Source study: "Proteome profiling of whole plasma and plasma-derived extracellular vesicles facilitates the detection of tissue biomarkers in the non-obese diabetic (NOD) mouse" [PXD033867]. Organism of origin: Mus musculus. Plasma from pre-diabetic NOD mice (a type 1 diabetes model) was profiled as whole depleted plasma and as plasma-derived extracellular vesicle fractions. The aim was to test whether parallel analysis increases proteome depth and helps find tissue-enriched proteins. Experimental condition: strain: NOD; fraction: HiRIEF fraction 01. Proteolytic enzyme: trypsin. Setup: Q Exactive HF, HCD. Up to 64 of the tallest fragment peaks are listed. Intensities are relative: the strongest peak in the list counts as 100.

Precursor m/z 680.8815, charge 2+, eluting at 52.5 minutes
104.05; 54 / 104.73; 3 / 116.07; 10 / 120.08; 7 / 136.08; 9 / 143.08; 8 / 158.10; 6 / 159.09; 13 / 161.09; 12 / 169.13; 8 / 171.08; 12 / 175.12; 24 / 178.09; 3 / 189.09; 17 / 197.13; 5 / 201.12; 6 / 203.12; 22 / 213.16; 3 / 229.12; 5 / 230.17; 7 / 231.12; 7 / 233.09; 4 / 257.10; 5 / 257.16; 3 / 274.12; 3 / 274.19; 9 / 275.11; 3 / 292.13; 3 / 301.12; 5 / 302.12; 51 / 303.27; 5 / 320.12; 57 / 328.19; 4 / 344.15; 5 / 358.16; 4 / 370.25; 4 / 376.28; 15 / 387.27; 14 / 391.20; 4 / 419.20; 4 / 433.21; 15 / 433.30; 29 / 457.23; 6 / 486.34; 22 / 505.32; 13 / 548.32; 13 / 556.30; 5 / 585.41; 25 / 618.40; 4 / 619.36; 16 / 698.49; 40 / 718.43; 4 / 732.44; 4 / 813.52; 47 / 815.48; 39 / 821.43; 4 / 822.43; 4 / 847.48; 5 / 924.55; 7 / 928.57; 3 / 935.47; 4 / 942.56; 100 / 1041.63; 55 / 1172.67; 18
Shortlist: {"STMVEDLVVLVR": 0.99}
Precursor error: +3.9 ppm; Matched intensity: 70%; Bond coverage: 10 of 11; Protein: Complement component C8 beta chain (C8b, Q8BH35); Location: 416-427; Species: Mus musculus; Order not shown by the fragments: S1-T2
Fragment matches: {"Imm-M": 104.05, "a2": 161.09, "b2-H2O": 171.08, "y1": 175.12, "b2": 189.09, "internal VE-CO": 201.12, "internal MV-CO": 203.12, "internal LV": 213.16, "internal VE": 229.12, "internal MV": 231.12, "internal TM": 233.09, "y2-NH3": 257.16, "y2": 274.19, "a3": 292.13, "b3-H2O": 302.12, "b3": 320.12, "internal DLV": 328.19, "internal VED": 344.15, "internal EDL": 358.16, "y3-NH3": 370.25, "y3": 387.27, "a4": 391.20, "b4": 419.20, "internal VEDL": 457.23, "y4": 486.34, "y5": 585.41, "y6": 698.49, "y7": 813.52, "y8-H2O": 924.55, "y8": 942.56, "y9": 1041.63, "y10": 1172.67}